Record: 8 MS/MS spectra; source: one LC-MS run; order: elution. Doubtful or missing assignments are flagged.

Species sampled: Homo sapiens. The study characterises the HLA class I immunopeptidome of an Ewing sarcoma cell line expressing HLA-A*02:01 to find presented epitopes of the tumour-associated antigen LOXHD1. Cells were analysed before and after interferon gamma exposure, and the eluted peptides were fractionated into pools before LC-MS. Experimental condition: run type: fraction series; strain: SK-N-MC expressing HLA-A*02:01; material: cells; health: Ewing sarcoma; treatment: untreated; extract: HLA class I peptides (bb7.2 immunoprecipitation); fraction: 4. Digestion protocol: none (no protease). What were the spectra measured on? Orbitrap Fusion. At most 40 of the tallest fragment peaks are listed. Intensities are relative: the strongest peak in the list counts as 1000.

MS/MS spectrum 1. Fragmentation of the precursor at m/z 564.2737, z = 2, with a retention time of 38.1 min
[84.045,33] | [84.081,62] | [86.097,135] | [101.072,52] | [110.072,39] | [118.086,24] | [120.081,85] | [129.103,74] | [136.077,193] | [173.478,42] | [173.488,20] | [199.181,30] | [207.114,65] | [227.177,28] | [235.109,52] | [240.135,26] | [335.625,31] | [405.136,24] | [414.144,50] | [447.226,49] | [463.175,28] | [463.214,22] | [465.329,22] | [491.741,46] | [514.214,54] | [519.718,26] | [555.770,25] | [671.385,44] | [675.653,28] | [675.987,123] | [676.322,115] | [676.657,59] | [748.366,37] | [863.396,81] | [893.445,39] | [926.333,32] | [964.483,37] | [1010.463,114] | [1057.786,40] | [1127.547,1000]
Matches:
- YAQEKQDFV - probable, 90%
Modified residues: none
Molecular formula: C51H74N12O17
Peaks accounted for:
mz,ion
84.045,Imm-E-H2O
84.081,Imm-K-NH3
101.072,Imm-Q
118.086,y1
120.081,Imm-F
136.077,Imm-Y
207.114,a2
235.109,b2
447.226,y7^2
555.770,parent-NH3^2
748.366,b6
863.396,b7
893.445,y7
964.483,y8
1010.463,b8
1127.547,parent

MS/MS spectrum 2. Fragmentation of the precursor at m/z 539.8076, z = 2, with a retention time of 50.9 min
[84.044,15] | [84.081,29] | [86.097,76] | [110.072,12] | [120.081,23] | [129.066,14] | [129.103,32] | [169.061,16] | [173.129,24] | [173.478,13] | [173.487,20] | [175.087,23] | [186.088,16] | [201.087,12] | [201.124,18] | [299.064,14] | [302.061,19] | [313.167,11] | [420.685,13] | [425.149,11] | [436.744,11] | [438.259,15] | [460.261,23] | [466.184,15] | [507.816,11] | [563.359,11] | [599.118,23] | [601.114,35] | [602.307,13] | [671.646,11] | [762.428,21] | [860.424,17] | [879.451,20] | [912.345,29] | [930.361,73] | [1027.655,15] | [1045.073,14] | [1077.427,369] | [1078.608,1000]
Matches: none found

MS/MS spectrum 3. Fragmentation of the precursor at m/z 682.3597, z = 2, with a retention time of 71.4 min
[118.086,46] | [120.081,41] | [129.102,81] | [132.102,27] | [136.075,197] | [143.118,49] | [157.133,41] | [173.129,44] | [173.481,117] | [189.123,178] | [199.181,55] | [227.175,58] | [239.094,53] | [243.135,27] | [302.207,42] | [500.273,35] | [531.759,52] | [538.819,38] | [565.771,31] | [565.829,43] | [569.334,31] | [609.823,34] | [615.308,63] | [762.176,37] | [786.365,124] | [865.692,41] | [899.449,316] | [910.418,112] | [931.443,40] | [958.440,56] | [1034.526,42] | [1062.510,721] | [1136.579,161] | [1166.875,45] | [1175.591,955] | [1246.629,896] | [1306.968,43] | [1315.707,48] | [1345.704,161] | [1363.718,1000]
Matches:
- KLEENGDLYLAV - secure, 98%
Modified residues: none
Molecular formula: C61H98N14O21
Peaks accounted for:
mz,ion
118.086,y1
136.075,Imm-Y
189.123,y2
243.135,int LE
302.207,y3
500.273,b4
531.759,b9^2
615.308,b11-NH3^2
786.365,b7
899.449,b8
1062.510,b9
1175.591,b10
1246.629,b11
1363.718,parent

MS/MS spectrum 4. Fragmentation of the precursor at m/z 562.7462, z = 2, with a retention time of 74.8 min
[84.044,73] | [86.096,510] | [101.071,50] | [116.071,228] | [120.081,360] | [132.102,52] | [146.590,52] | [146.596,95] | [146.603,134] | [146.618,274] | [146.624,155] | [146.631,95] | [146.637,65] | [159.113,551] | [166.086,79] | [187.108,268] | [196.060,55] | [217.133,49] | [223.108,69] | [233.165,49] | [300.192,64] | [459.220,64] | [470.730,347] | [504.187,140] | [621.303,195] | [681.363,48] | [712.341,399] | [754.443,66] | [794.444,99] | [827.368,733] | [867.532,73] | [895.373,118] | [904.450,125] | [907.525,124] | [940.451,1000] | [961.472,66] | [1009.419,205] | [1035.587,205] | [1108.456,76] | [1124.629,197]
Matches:
- GM[+15.9949]QGNPFFNP - favoured, 65%
Peaks accounted for:
mz,ion
84.044,Imm-Q-NH3
101.071,Imm-Q
116.071,y1
120.081,Imm-F
504.187,b5
621.303,y5
895.373,b8
1009.419,b9

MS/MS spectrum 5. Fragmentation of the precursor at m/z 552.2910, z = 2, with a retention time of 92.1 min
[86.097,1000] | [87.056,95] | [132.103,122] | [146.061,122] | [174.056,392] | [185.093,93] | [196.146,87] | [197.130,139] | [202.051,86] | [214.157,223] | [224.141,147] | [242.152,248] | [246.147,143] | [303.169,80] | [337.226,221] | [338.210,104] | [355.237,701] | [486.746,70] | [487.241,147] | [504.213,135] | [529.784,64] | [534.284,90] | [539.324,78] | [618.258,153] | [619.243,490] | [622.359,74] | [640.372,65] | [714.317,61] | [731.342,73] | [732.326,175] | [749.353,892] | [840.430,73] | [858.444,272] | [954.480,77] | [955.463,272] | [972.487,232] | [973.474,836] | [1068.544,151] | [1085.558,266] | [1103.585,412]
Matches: no confident match

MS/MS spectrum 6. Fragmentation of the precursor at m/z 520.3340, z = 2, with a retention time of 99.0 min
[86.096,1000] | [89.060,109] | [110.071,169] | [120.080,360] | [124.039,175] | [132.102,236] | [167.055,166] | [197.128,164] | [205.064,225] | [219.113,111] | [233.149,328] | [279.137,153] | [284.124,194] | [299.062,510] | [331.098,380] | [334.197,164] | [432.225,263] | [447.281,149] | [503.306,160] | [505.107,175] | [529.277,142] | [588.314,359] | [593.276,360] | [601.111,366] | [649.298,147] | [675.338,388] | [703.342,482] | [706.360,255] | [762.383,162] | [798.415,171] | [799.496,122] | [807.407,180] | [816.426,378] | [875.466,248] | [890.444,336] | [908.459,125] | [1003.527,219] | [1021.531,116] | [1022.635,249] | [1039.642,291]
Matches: no peptide assigned
A peptide near this m/z would explain some peaks: GM[+15.9949]LAGFITTL (2+, m/z 520.28): y1 132.102, b2 205.064, y2 233.149, y3 334.197, y4 447.281, b6 593.276, b7 706.360, b8 807.407, b9 908.459

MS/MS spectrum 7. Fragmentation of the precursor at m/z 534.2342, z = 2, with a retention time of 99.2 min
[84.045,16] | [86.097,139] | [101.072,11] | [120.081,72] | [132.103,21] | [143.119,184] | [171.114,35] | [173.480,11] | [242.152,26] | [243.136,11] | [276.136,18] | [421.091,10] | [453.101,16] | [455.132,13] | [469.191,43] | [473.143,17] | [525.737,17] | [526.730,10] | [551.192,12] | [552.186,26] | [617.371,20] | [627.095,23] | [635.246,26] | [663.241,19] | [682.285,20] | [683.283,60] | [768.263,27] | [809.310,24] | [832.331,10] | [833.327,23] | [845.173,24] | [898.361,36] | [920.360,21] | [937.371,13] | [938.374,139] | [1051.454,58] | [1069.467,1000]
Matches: no peptide assigned

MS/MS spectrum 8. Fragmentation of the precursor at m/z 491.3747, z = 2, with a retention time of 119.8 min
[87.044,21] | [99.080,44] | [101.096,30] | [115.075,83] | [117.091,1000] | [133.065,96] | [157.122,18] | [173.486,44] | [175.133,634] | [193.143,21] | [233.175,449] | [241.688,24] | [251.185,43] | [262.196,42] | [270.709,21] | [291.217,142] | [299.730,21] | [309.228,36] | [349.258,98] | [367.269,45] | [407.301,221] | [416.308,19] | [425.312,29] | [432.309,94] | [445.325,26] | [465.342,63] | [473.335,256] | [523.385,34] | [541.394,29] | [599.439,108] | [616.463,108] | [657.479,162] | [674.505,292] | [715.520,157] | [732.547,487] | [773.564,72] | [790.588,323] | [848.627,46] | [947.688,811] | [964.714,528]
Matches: no confident match